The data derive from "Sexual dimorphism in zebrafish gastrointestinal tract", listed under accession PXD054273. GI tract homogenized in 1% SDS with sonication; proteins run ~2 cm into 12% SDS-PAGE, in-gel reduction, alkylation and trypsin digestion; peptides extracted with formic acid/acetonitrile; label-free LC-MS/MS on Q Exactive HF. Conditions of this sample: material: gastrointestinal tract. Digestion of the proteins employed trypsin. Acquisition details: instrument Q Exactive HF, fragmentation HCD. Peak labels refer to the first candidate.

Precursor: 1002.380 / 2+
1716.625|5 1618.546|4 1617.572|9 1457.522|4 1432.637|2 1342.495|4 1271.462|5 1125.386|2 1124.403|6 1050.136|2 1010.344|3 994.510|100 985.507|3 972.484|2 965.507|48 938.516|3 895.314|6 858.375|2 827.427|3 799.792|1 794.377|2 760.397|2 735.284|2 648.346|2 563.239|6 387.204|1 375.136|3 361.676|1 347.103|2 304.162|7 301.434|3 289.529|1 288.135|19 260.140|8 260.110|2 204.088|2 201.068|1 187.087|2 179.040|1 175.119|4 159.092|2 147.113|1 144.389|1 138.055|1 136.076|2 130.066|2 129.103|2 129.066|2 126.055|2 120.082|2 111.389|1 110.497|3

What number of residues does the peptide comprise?
17 amino acid residues.

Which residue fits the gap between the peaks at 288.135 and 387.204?
A difference of 99.069 is observed; it matches valine (V), residue mass 99.068.

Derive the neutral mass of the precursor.
The expression (m/z − 1.00728) × 2 evaluates to 2002.745 Da.

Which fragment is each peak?
120.08 Imm-F
159.09 Imm-W
175.12 y(1)
260.14 a(2)
288.14 b(2)
304.16 y(2)
347.10 internal C[Carbamidomethyl]DA
375.14 internal VC[Carbamidomethyl]D
387.20 b(3)
563.24 y(5)
735.28 y(7)
895.31 y(8)
1010.34 y(9)
1124.40 y(10)
1271.46 y(11)
1342.50 y(12)
1457.52 y(13)
1617.57 y(14)
1716.63 y(15)

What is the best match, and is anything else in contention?
TWVC[Carbamidomethyl]DAFNDC[Carbamidomethyl]GDGSDER
Est. probability: 99%

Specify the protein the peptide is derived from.
Low-density lipoprotein receptor-related protein 2 (lrp2b, A0A8M9Q8X3), residues 1119 to 1135.

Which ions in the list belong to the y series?
y1, y2, y5, y7, y8, y9, y10, y11, y12, y13, y14 and y15.